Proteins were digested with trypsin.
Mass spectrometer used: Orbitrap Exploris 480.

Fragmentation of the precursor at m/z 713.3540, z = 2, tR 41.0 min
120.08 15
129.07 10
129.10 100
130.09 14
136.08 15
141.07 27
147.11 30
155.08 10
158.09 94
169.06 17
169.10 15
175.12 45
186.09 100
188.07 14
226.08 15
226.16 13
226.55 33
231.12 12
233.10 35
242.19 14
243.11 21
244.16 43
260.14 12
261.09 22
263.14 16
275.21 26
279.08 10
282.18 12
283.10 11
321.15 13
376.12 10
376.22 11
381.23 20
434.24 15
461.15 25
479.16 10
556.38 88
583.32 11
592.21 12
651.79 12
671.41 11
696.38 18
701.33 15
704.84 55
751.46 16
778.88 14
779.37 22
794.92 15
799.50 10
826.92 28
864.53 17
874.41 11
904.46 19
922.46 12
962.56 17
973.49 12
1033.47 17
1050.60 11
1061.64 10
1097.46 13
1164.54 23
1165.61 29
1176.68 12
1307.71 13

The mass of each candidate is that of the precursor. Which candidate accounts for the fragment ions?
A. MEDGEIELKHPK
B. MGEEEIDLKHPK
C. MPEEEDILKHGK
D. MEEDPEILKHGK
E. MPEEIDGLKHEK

A: MEDGEIELKHPK. The b and y ion matches total 11 for A, 3 for B, 1 for C, 4 for D and 1 for E.

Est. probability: 99%
Matched peaks:
129.10 y1-H2O
130.09 y1-NH3
147.11 y1
226.16 y2-H2O
233.10 a2
244.16 y2
261.09 b2
376.12 b3
376.22 y6++
381.23 y3
583.32 y10++
704.84 parent-NH3++
751.46 y6
864.53 y7
1050.60 y9
1164.54 b10-H2O
1165.61 y10